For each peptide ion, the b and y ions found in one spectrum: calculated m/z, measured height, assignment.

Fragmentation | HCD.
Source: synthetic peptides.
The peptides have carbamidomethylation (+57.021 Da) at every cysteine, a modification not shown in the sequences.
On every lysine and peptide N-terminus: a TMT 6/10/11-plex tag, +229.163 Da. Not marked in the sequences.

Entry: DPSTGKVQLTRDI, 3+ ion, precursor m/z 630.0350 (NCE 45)
132.102	20	y1
247.129	30	y2
345.197	999	b1
403.230	40	y3
442.250	30	b2
504.278	60	y4
522.808	290	b6++
529.282	40	b3
572.342	190	b7++
617.362	50	y5
629.888	50	y9++
636.372	200	b8++
680.411	30	y10++
687.351	20	b5
692.914	40	b9++
723.927	50	y11++
743.438	40	b10++
745.420	60	y6
772.454	340	y12++
844.489	80	y7

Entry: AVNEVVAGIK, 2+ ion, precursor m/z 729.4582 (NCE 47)
301.207	999	b1
376.276	490	y1
400.276	380	b2
489.360	90	y2
514.319	410	b3
546.381	240	y3
617.418	200	y4
643.361	859	b4
716.487	100	y5
742.430	310	b5
815.555	20	y6
841.498	130	b6
912.535	50	b7
969.557	40	b8

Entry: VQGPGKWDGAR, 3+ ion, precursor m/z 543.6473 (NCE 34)
175.119	250	y1
303.178	999	y3
329.239	160	b1
418.204	20	y4
457.297	80	b2
513.329	170	b6++
514.319	80	b3
558.312	50	y8++
586.822	100	y9++
604.284	20	y5
606.369	60	b7++
650.852	130	y10++
663.882	849	b8++
692.393	80	b9++
727.911	130	b10++
1172.637	10	y9

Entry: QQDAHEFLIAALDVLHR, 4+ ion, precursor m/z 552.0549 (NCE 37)
120.081	30	imm. F
156.593	10	y2++
175.119	160	y1
213.135	30	y3++
262.669	40	y4++
312.178	150	y2
320.182	30	y5++
358.229	20	b1
376.724	40	y6++
405.209	170	b5++
412.243	10	y7++
425.262	270	y3
469.730	619	b6++
524.330	260	y4
543.264	999	b7++
599.806	849	b8++
601.314	200	b3
639.357	460	y5
656.348	280	b9++
672.351	110	b4
691.867	210	b10++
727.385	40	b11++
752.441	140	y6
809.410	30	b5
823.478	90	y7
841.441	20	b13++
894.516	80	y8
938.453	20	b6
1007.600	20	y9
1085.521	10	b7

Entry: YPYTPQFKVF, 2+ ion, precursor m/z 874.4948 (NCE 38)
265.155	90	y2
393.234	999	b1
490.286	70	b2
497.800	20	y6++
622.413	160	y3
653.350	140	b3
742.421	120	b8++
754.397	190	b4
769.481	140	y4
791.955	20	b9++
897.540	40	y5
979.509	20	b6
994.592	440	y6
1095.640	80	y7
1126.577	20	b7
1258.703	20	y8
1355.756	190	y9

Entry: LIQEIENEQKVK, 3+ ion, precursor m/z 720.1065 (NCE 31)
343.254	689	b1
376.276	559	y1
416.805	110	y3++
456.338	490	b2
475.344	270	y2
480.834	559	y4++
545.355	180	y5++
584.397	220	b3
602.377	609	y6++
666.898	210	y7++
713.440	490	b4
723.440	420	y8++
787.961	260	y9++
826.524	210	b5
832.602	160	y3
842.488	529	b10++
851.991	629	y10++
892.022	440	b11++
908.533	999	y11++
955.566	350	b6
960.661	100	y4
1069.609	140	b7
1089.703	60	y5
1198.652	270	b8
1203.746	100	y6
1326.710	60	b9
1332.789	100	y7

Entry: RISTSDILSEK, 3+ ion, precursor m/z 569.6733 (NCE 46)
193.639	40	b1++
293.697	10	b3++
376.276	250	y1
386.271	50	b1
387.737	40	b5++
409.763	90	y5++
445.251	999	b6++
501.793	40	b7++
505.318	130	y2
592.350	360	y3
687.435	20	b4
705.434	110	y4
774.467	30	b5
818.518	40	y5
889.494	410	b6
1002.578	20	b7